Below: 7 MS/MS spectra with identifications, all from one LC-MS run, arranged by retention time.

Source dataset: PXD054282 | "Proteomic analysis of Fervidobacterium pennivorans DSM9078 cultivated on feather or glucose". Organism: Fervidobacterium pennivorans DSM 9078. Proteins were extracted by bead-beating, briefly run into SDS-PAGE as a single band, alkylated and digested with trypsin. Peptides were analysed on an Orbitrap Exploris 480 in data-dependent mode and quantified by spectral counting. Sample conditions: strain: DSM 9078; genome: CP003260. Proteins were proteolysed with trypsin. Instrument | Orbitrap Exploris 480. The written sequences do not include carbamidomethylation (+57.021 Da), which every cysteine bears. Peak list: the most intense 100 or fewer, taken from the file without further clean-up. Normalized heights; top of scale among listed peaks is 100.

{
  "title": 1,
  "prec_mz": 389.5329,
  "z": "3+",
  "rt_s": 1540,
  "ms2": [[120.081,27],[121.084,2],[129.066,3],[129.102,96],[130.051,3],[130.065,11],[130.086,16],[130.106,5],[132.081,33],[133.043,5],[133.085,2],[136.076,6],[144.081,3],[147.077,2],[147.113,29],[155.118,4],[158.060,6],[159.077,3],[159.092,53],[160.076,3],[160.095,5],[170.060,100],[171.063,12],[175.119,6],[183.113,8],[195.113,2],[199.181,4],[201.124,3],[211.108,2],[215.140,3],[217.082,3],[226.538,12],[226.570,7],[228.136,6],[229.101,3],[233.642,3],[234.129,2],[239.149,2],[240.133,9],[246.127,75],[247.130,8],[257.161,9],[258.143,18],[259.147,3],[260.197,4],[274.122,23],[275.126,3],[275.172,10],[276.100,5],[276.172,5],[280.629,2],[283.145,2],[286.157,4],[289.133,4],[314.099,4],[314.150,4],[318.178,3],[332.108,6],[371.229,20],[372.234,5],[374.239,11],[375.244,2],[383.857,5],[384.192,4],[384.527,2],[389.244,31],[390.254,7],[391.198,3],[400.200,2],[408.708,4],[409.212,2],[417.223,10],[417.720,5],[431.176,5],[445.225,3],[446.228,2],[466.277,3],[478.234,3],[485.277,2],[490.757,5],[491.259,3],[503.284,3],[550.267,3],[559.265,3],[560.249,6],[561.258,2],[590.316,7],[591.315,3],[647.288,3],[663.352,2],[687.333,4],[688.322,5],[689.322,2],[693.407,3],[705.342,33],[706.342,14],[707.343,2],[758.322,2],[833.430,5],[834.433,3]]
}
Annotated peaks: imm(F) at 120.081; imm(F) iso1 at 121.084; y1-H2O at 129.102; y1-NH3 at 130.086; y1 at 147.113; imm(W) at 159.092; imm(W) iso1 at 160.095; y2-H2O at 257.161; y2-NH3 at 258.143; y2-NH3 iso1 at 259.147; y2 at 275.172; b4-NH3++ at 280.629; internal-DSE-H2O at 314.099; internal-DSE at 332.108; y3 at 374.239; y3 iso1 at 375.244; parent-NH3+++ at 383.857; parent-NH3+++ iso1 at 384.192; parent-NH3+++ iso2 at 384.527; internal-FKD at 391.198; y7-NH3++ at 408.708; y7-NH3++ iso1 at 409.212; y7++ at 417.223; internal-DSEV at 431.176; b3-NH3 at 445.225; internal-FKDS at 478.234; y4-H2O at 485.277; y8++ at 490.757; y8++ iso1 at 491.259; y4 at 503.284; b4-H2O at 559.265; b4-NH3 at 560.249; b4-NH3 iso1 at 561.258; y5 at 590.316; y5 iso1 at 591.315; b5-NH3 at 647.288; y6-H2O at 687.333; y6-NH3 at 688.322; y6-NH3 iso1 at 689.322; y6 at 705.342; y6 iso1 at 706.342; y6 iso2 at 707.343; y7 at 833.430; y7 iso1 at 834.433
Putative peptide: WFKDSEVQK
Assignment confidence: 0.99
Other possibilities: -
Formula: C54H79N13O16; Cleavages seen: 8 of 8; Source protein: Phosphate-binding protein (Ferpe_1794, H9UEA4); Neutral mass: 1165.577 Da

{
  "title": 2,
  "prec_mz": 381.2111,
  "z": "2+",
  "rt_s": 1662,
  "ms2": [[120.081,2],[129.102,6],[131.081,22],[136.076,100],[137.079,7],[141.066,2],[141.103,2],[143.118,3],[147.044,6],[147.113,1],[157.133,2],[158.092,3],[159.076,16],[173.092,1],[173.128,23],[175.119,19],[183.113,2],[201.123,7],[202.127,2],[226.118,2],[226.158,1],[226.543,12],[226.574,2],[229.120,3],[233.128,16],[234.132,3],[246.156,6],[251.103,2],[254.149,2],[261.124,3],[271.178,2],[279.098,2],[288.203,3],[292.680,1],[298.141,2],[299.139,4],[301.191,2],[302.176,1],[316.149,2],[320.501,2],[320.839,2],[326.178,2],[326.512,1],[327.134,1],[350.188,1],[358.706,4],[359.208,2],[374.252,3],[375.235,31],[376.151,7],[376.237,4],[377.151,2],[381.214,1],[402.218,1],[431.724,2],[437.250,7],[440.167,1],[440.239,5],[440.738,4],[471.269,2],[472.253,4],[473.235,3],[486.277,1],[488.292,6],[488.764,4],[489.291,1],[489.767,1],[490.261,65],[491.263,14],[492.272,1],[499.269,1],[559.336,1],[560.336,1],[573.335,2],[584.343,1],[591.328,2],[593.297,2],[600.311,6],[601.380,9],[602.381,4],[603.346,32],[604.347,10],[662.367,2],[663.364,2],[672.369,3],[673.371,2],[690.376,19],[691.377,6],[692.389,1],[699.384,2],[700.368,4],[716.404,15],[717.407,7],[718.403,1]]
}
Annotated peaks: a2 at 131.081; b2-H2O at 141.066; y1-NH3 at 158.092; b2 at 159.076; internal-SI-CO at 173.128; y1 at 175.119; internal-SI-H2O at 183.113; internal-SI at 201.123; internal-SI iso1 at 202.127; internal-ID at 229.120; b3-H2O at 254.149; y2-NH3 at 271.178; y2 at 288.203; internal-SID-H2O at 298.141; y5++ at 302.176; internal-SID at 316.149; y3 at 375.235; y3 iso1 at 376.237; y4-H2O at 472.253; y4-NH3 at 473.235; y4 at 490.261; y4 iso1 at 491.263; y4 iso2 at 492.272; y5 at 603.346; y5 iso1 at 604.347; y6-H2O at 672.369; y6-H2O iso1 at 673.371; y6 at 690.376; y6 iso1 at 691.377
Putative peptide: ASIDSLR
Assignment confidence: 0.99
Other possibilities: -
Formula: C31H56N10O12; Cleavages seen: 6 of 6; Neutral mass: 760.408 Da
Probably co-isolated: YPYDLNKAR (3+, m/z 380.53): y2 at 246.156; b2 at 261.124; y3 at 374.252; y4 at 488.292; y5 at 601.380; y6 at 716.404

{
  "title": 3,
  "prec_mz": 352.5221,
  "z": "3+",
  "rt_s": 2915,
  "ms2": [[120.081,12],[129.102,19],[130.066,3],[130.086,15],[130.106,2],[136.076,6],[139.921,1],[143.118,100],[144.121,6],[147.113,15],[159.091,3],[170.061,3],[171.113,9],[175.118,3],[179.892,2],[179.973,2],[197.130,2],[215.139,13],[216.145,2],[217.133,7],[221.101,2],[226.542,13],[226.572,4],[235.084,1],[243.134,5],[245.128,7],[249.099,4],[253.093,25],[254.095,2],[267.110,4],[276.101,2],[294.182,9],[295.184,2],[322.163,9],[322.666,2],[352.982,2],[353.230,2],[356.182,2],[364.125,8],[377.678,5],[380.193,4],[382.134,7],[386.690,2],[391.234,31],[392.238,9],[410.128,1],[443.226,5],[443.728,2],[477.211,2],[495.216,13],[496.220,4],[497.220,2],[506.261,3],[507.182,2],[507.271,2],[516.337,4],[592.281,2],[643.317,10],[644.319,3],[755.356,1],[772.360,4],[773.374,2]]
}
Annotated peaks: imm(F) at 120.081; y1-H2O at 129.102; y1-NH3 at 130.086; y1-H2O iso1 at 130.106; a2 at 143.118; a2 iso1 at 144.121; y1 at 147.113; b2 at 171.113; internal-LE-CO at 215.139; internal-PF-CO at 217.133; internal-LE at 243.134; internal-PF at 245.128; internal-EH-H2O at 249.099; internal-HD at 253.093; internal-HD iso1 at 254.095; internal-EH at 267.110; y2 at 294.182; y2 iso1 at 295.184; y5++ at 322.163; y5++ iso1 at 322.666; internal-EHD-H2O at 364.125; y6-H2O++ at 377.678; internal-LEH at 380.193; internal-EHD at 382.134; y3 at 391.234; y3 iso1 at 392.238; y7++ at 443.226; y7++ iso1 at 443.728; internal-LEHD at 495.216; internal-LEHD iso1 at 496.220; internal-LEHD iso2 at 497.220; y4 at 506.261; y5 at 643.317; y5 iso1 at 644.319; y6 at 772.360
Putative peptide: GILEHDPFK
Assignment confidence: 0.99
Other possibilities: -
Formula: C49H74N12O14; Cleavages seen: 7 of 8; Source protein: Pyruvate, phosphate dikinase (Ferpe_0884, H9UBV4); Neutral mass: 1054.544 Da

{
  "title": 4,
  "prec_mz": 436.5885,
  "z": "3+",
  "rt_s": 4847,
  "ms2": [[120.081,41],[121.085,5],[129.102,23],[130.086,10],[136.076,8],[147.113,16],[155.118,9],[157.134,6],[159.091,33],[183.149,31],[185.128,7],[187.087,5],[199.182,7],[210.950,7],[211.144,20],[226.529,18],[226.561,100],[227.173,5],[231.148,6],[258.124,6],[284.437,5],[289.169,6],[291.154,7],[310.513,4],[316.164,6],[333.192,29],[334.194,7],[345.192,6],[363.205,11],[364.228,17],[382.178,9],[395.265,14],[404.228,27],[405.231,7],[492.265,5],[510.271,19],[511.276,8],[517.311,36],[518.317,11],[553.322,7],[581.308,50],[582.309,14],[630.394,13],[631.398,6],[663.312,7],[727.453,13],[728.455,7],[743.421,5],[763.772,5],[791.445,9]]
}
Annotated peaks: imm(F) at 120.081; imm(F) iso1 at 121.085; y1-H2O at 129.102; y1-NH3 at 130.086; y1 at 147.113; internal-IA-CO at 157.134; imm(W) at 159.091; internal-PL-CO at 183.149; internal-IA at 185.128; internal-LI-CO at 199.182; internal-PL at 211.144; internal-LI at 227.173; internal-AW at 258.124; b5++ at 291.154; y2-NH3 at 316.164; y2 at 333.192; y2 iso1 at 334.194; b3-H2O at 345.192; b3 at 363.205; y6++ at 364.228; internal-SFF at 382.178; internal-APLI at 395.265; y3 at 404.228; y3 iso1 at 405.231; b4-H2O at 492.265; b4 at 510.271; b4 iso1 at 511.276; y4 at 517.311; y4 iso1 at 518.317; b5 at 581.308; b5 iso1 at 582.309; y5 at 630.394; y5 iso1 at 631.398; y6 at 727.453; y6 iso1 at 728.455; b7 at 791.445
Putative peptide: KSFFAPLIAWK
Assignment confidence: 0.99
Other possibilities: -
Formula: C67H98N14O13; Cleavages seen: 8 of 10; Source protein: NADPH-dependent glutamate synthase beta chain-like oxidoreductase (Ferpe_2010, H9UEW4); Neutral mass: 1306.744 Da

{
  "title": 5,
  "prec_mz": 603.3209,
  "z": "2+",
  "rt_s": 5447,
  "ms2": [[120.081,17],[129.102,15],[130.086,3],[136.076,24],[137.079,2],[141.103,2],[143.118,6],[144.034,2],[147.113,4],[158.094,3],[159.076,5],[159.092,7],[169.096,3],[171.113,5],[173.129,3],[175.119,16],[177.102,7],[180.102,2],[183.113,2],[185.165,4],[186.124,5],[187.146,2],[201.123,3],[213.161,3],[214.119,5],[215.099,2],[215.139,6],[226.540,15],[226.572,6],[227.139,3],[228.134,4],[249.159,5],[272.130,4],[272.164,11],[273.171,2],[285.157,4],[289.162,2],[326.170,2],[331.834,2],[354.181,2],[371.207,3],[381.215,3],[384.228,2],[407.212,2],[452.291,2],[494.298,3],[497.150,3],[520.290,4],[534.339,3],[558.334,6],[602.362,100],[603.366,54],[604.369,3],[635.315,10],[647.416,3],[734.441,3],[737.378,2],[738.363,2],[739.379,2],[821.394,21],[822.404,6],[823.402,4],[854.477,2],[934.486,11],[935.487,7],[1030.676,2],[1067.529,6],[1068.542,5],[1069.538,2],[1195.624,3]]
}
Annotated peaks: y1-NH3 at 158.094; b2 at 159.076; imm(W) at 159.092; y1 at 175.119; b3 at 272.164; y3 at 407.212; y4 at 520.290; y5 at 635.315; y6 at 821.394; y6 iso1 at 822.404; y6 iso2 at 823.402; y7 at 934.486; y7 iso1 at 935.487
Putative peptide: TGLLWDITMR
Assignment confidence: 0.99
Other possibilities: -
Formula: C54H88N14O15S; Cleavages seen: 7 of 9; Source protein: Glycoamylase-like domain-containing protein (Ferpe_0806, H9UBM9); Neutral mass: 1204.627 Da
Probably co-isolated: LGINVIKSELEDLSFK (3+, m/z 602.34): y1 at 147.113; b2 at 171.113; y3 at 381.215; y4 at 494.298; y6 at 738.363; y9 at 1067.529; y10 at 1195.624

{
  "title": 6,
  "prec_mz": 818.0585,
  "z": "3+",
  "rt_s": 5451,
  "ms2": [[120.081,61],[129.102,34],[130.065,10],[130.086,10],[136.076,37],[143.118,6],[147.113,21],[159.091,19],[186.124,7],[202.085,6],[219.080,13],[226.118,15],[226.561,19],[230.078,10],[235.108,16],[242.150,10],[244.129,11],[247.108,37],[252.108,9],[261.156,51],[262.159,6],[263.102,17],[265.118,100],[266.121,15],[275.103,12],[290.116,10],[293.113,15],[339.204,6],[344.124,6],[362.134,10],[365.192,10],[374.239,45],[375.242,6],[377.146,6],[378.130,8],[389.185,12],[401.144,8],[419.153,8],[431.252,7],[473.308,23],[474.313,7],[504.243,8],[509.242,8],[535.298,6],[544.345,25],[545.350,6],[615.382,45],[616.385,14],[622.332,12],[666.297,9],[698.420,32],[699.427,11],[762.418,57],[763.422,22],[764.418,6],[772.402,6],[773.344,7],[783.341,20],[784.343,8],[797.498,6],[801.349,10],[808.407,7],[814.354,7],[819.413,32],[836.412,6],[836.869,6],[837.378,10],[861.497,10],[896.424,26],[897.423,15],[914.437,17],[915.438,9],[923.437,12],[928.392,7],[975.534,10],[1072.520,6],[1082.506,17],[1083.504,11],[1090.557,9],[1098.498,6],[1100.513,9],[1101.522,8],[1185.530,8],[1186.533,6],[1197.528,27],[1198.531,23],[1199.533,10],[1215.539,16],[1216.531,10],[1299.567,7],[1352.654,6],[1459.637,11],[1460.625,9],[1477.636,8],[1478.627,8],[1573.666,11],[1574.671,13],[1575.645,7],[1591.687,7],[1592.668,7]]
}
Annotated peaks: imm(F) at 120.081; y1-H2O at 129.102; y1-NH3 at 130.086; imm(Y) at 136.076; y1 at 147.113; imm(W) at 159.091; internal-M(ox)A at 219.080; internal-DN at 230.078; internal-DF-CO at 235.108; internal-AAV at 242.150; y2-NH3 at 244.129; internal-NH at 252.108; y2 at 261.156; y2 iso1 at 262.159; internal-DF at 263.102; a2 at 265.118; a2 iso1 at 266.121; b2-H2O at 275.103; internal-M(ox)AA at 290.116; b2 at 293.113; b3-H2O at 362.134; internal-INH at 365.192; y3 at 374.239; y3 iso1 at 375.242; internal-FDN at 377.146; internal-DFD at 378.130; internal-VM(ox)AA at 389.185; b4-H2O at 419.153; y4 at 473.308; y4 iso1 at 474.313; y5 at 544.345; y5 iso1 at 545.350; y6 at 615.382; y6 iso1 at 616.385; y7-CH4SO at 698.420; y7-CH4SO iso1 at 699.427; y7 at 762.418; y7 iso1 at 763.422; y7 iso2 at 764.418; b7-H2O at 783.341; b7-H2O iso1 at 784.343; b7 at 801.349; b14-H2O++ at 836.869; b14-H2O++ iso1 at 837.378; b8-H2O at 896.424; b8-H2O iso1 at 897.423; b8 at 914.437; b8 iso1 at 915.438; y9 at 975.534; a9 at 1072.520; b9-H2O at 1082.506; b9-H2O iso1 at 1083.504; y10 at 1090.557; b9 at 1100.513; b9 iso1 at 1101.522; b10-H2O at 1197.528; b10-H2O iso1 at 1198.531; b10-H2O iso2 at 1199.533; b10 at 1215.539; y12 at 1352.654; b12-H2O at 1459.637; b12 at 1477.636; b12 iso1 at 1478.627; b13-H2O at 1573.666; b13-H2O iso1 at 1574.671; b13 at 1591.687
Putative peptide: EYSGINHLWDFDNVM(ox)AAVLNK
Assignment confidence: 0.99
Other possibilities: -
Formula: C110H162N28O34S; Cleavages seen: 15 of 20; Source protein: ABC-type sugar transport system, periplasmic component (Ferpe_0452, H9UAP9); Neutral mass: 2451.154 Da

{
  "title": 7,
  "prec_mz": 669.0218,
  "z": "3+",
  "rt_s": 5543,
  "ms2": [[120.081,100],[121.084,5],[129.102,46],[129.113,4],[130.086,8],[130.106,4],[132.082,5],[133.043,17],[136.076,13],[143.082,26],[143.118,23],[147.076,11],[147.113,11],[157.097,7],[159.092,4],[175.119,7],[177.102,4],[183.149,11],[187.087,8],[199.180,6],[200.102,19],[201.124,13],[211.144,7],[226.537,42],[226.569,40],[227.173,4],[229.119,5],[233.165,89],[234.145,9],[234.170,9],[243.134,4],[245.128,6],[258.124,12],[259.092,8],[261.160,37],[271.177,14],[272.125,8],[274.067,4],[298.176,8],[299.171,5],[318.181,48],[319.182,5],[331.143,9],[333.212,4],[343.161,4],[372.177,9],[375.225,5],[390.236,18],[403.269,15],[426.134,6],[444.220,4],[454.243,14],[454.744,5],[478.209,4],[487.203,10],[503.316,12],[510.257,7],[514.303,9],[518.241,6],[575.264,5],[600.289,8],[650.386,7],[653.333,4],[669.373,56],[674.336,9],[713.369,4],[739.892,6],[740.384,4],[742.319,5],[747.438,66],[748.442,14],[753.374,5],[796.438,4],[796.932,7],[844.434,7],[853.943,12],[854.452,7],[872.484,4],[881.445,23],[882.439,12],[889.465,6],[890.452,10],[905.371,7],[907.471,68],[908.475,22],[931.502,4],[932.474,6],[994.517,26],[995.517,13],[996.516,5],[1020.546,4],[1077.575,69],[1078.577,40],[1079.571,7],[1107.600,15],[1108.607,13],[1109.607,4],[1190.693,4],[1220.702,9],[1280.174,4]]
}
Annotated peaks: y1-H2O at 129.102; y1-NH3 at 130.086; y1-H2O iso1 at 130.106; imm(Y) at 136.076; b2 at 143.082; y1 at 147.113; b3 at 200.102; a4 at 271.177; b4 at 299.171; y4 at 510.257; y13++ at 739.892; y6 at 753.374; y14++ at 796.438; y15++ at 853.943; y8 at 881.445; y9 at 994.517; y9 iso1 at 995.517; y9 iso2 at 996.516; y10 at 1107.600; y10 iso1 at 1108.607; y10 iso2 at 1109.607; y11 at 1220.702
Putative peptide: AAGVDIEELIIGAKDAYEK
Assignment confidence: 0.99
Other possibilities: -
Formula: C89H145N21O31; Cleavages seen: 12 of 18; Source protein: Glucose-6-phosphate isomerase (pgi, H9UDI4); Neutral mass: 2004.044 Da
Probably co-isolated: FLGICPFLGVSK (2+, m/z 669.37): y2 at 234.145; b2 at 261.160; b3 at 318.181; y3 at 333.212; y4 at 390.236; y5 at 503.316; y6 at 650.386; y7 at 747.438; y8 at 907.471; y10 at 1077.575